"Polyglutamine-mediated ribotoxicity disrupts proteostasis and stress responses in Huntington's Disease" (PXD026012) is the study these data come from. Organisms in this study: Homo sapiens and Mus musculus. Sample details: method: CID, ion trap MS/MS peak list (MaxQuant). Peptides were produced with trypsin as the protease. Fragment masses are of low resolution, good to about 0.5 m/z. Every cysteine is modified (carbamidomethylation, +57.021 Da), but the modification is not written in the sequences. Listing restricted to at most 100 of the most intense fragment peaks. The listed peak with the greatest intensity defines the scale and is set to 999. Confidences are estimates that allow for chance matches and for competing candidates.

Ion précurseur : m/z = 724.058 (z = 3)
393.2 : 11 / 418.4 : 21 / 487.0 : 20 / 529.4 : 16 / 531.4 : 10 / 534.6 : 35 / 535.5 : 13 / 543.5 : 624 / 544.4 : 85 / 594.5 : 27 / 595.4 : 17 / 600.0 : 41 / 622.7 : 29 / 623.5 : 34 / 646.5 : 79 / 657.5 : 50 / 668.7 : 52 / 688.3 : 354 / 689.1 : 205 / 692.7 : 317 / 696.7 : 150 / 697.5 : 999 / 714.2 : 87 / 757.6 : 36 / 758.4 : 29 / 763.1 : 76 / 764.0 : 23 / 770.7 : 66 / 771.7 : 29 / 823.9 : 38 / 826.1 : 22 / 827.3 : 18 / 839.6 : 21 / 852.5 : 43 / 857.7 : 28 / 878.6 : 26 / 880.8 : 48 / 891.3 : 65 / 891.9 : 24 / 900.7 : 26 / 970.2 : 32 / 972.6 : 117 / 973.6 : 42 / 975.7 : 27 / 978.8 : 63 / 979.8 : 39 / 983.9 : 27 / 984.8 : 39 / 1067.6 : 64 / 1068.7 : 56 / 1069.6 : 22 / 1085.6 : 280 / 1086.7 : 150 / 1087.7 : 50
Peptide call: unidentified